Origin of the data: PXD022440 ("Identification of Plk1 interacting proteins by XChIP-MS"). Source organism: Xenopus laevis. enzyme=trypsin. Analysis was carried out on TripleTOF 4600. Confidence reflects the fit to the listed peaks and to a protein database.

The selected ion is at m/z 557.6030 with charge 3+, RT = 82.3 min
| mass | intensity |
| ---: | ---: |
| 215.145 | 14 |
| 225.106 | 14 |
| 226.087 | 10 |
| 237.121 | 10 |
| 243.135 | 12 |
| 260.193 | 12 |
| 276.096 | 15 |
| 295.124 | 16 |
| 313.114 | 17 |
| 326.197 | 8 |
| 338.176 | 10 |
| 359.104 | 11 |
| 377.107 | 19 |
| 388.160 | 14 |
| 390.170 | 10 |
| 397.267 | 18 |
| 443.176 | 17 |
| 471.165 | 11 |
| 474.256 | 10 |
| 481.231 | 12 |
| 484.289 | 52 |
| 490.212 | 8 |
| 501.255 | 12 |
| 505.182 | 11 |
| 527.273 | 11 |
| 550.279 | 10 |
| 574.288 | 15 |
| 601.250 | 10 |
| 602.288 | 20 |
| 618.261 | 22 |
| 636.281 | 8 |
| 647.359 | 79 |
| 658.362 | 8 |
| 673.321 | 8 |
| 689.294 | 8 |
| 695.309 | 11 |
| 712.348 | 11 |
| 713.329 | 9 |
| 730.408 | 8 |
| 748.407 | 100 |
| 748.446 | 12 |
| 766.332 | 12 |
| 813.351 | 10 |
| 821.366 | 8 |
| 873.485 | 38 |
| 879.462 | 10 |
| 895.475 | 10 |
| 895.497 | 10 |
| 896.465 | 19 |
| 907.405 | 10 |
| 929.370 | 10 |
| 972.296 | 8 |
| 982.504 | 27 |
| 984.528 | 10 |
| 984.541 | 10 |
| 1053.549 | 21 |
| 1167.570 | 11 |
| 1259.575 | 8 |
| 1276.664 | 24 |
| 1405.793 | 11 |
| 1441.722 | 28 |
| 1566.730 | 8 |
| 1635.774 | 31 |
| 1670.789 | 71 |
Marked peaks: 260.193 -> y2 +IK | 484.289 -> y4 +SH | 647.359 -> y5 +Y | 748.407 -> y6 +T | 895.475 -> y7 +F | 982.504 -> y8 +S | 1053.549 -> y9 +A | 527.273 -> y9^2 | 1441.722 -> y12 +M(ox)QL | 377.107 -> b3 +DNM(ox) | 505.182 -> b4 +Q | 618.261 -> b5 +L | 689.294 -> b6 +A | 1276.664 -> y11-H2O | 712.348 -> y12-H2O^2 | 313.114 -> b3-CH4SO | 359.104 -> b3-H2O | 1670.789 -> p
Interpretation: DNM(ox)QLASFTYSHIK
Assignment confidence: 0.99
Monoisotopic mass: 1669.7770 Da
Explained intensity: 49%
Bond coverage: 10 of 13
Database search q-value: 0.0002
Neutral mass: 1669.787 Da
Order taken from the database: D1-N2, S11-H12, I13-K14